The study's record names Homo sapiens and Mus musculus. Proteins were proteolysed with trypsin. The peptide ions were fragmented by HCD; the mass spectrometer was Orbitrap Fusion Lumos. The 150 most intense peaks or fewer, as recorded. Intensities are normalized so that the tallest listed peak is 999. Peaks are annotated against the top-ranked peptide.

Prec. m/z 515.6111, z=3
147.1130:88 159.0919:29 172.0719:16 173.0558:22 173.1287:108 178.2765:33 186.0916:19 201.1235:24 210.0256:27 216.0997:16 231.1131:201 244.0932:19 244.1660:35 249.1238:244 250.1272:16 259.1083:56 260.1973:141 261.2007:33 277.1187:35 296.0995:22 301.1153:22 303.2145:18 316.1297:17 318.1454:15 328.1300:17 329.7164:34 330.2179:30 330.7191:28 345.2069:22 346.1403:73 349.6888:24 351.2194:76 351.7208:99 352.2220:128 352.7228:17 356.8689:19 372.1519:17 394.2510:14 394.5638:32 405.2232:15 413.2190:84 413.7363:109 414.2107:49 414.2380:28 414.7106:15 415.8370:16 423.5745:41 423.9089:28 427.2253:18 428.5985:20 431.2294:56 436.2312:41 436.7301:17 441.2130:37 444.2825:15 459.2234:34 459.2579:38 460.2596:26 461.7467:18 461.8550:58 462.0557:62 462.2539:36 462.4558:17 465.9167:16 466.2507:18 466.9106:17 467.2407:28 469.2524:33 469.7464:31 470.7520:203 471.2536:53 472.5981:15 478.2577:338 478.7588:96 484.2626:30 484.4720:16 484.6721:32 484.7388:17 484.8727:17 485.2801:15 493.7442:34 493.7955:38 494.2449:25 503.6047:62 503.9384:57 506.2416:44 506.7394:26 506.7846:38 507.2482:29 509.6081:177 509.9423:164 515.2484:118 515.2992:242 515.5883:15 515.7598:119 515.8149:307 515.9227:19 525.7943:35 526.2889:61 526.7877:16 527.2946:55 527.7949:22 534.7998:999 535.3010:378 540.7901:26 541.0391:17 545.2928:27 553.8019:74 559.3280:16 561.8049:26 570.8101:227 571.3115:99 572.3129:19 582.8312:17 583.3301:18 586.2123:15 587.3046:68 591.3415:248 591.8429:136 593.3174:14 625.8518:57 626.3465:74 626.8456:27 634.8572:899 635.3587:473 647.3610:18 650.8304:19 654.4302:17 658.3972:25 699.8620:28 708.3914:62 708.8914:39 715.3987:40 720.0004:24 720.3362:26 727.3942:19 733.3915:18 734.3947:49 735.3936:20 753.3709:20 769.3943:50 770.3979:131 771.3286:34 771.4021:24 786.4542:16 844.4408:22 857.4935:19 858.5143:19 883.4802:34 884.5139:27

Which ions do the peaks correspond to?
- 534.7998: y8^2
- 634.8572: y10^2
- 635.3587: y10^2 13C
- 535.3010: y8^2 13C
- 478.2577: y7^2
- 591.3415: y9^2
- 249.1238: a2
- 509.6081: prec-18^3
- 509.9423: prec-18^3 13C
- 591.8429: y9^2 13C
- 413.7363: y6^2
- 173.1287: internal SI-28
- 478.7588: y7^2 13C
- 147.1130: y1
- 626.3465: y10-17^2
- 346.1403: b3-18
- 708.3914: y11^2
- 526.2889: y8-17^2
- 625.8518: y10-18^2
- 259.1083: b2-18
- 423.5745: y10^3
- 708.8914: y11^2 13C
- 277.1187: b2
- 525.7943: y8-18^2
- 459.2234: b4-18
- 469.2524: y7-18^2
- 394.5638: y9^3
- 469.7464: y7-17^2
- 423.9089: y10^3 13C
- 699.8620: b11^2
- 414.2380: y6^2 13C
- 626.8456: y10-17^2 13C
- 201.1235: internal SI
- 345.2069: y5^2
- 303.2145: y2
- 583.3301: y9-17^2 13C
- 582.8312: y9-17^2
- 526.7877: y8-17^2 13C
- 250.1272: a2 13C
- 472.5981: y11^3
- 405.2232: y6-17^2

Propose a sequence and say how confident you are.
EFSIIEHTRERK
Match confidence: 99%